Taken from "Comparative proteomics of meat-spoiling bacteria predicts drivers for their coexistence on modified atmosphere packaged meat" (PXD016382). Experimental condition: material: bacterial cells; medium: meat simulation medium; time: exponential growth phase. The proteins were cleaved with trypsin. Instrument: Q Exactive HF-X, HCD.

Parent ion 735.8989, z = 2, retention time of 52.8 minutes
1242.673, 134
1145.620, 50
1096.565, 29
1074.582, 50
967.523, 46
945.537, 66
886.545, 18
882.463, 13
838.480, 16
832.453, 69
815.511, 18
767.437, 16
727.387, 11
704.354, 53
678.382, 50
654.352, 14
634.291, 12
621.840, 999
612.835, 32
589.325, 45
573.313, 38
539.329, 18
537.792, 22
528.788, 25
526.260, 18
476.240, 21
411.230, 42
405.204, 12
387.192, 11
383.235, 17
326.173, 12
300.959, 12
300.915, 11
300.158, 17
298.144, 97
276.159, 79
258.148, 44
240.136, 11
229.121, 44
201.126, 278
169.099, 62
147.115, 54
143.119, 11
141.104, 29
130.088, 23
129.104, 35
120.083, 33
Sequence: DIPAELKDLAEEK
Estimated confidence: secure, 99%
Elemental formula: C64H107N15O24 | Monoisotopic mass: 1469.7613 Da | Matched intensity: 92% | Cleavages seen: 12 of 12 | Order not shown by the fragments: none
Peak annotations: 129.10 -> y1-H2O | 130.09 -> y1-NH3 | 141.10 -> internal PA-CO | 147.12 -> y1 | 169.10 -> internal PA | 201.13 -> a2 | 229.12 -> b2 | 258.15 -> y2-H2O | 276.16 -> y2 | 298.14 -> internal PAE | 300.16 -> internal DLA | 326.17 -> b3 | 387.19 -> y3-H2O | 405.20 -> y3 | 411.23 -> internal IPAE | 476.24 -> y4 | 526.26 -> b5 | 528.79 -> y9-H2O(2+) | 537.79 -> y9(2+) | 539.33 -> internal PAELK | 573.31 -> y10(2+) | 589.33 -> y5 | 612.84 -> y11-H2O(2+) | 621.84 -> y11(2+) | 654.35 -> internal PAELKD | 678.38 -> y12(2+) | 704.35 -> y6 | 727.39 -> precursor-NH3(2+) | 767.44 -> b7 | 832.45 -> y7 | 882.46 -> b8 | 945.54 -> y8 | 1074.58 -> y9 | 1145.62 -> y10 | 1242.67 -> y11